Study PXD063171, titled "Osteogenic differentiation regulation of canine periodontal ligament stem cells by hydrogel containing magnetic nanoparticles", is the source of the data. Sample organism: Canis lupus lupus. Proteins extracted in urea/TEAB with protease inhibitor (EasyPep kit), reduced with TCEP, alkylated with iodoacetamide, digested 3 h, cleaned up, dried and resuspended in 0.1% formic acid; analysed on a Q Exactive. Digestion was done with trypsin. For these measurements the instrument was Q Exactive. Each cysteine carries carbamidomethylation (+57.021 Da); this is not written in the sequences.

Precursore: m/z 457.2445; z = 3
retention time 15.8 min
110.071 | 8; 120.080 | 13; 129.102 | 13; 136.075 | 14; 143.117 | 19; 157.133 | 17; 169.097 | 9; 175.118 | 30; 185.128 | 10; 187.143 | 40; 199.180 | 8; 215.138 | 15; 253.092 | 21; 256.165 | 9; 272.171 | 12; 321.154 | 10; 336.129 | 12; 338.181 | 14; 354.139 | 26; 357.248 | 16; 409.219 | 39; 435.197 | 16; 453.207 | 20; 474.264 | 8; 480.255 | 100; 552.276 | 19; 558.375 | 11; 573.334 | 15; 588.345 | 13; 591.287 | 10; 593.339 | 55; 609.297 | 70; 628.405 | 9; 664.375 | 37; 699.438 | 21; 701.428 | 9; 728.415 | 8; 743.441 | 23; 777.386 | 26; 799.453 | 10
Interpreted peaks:
175.12 → y1
338.18 → y2
409.22 → y3
480.26 → y4
593.34 → y5
664.38 → y6
253.09 → b2
354.14 → b3
453.21 → b4
552.28 → b5
609.30 → b6
777.39 → b8
321.15 → y2-17
336.13 → b3-18
435.20 → b4-18
591.29 → b6-18
157.13 → int AL-28
169.10 → int PA
185.13 → int AL
256.17 → int VVG
110.07 → Imm-H
136.08 → Imm-Y
Best match: DHTVVGPALAAYR
P(correct): 99%
Chemical formula: C61H96N18O18; Calculated mass: 1368.7150 Da; Bond coverage: 11 of 12; Observed mass: 1368.712 Da